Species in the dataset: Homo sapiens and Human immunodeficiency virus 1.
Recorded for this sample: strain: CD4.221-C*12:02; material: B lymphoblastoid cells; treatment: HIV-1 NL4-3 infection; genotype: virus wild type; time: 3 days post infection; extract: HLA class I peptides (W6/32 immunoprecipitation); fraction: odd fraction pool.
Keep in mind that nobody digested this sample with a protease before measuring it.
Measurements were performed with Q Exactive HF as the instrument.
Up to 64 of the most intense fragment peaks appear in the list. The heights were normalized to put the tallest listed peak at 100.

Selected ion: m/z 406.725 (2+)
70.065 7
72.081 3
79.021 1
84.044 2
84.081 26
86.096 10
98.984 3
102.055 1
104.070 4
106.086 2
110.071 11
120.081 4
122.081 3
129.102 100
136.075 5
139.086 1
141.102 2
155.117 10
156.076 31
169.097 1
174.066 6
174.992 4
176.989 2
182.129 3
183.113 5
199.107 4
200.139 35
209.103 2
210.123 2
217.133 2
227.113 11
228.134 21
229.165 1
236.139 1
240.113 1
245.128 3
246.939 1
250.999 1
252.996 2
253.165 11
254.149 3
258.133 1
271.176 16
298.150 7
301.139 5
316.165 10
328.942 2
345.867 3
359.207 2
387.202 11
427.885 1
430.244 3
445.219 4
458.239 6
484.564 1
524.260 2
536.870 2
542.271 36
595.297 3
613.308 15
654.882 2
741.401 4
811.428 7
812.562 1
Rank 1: AKAPFAAH (0.99)
Molecular formula: C38H57N11O9; Calculated mass: 811.4341 Da; Cleavages seen: 7 of 7; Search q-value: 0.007; Organism: Homo sapiens; Precursor neutral mass: 811.435 Da; Residues whose order the peaks leave open: none
Matched peaks:
imm(P): 70.065
imm(K-NH3): 84.081
imm(H): 110.071
imm(F): 120.081
internal AP-CO: 141.102
y1: 156.076
internal AP: 169.097
b2-H2O: 182.129
b2-NH3: 183.113
b2: 200.139
y2-H2O: 209.103
internal PF-CO: 217.133
y2: 227.113
internal PF: 245.128
b3-H2O: 253.165
b3-NH3: 254.149
b3: 271.176
y3: 298.150
internal APF: 316.165
internal APFA: 387.202
y4: 445.219
y5: 542.271
y6: 613.308
y7: 741.401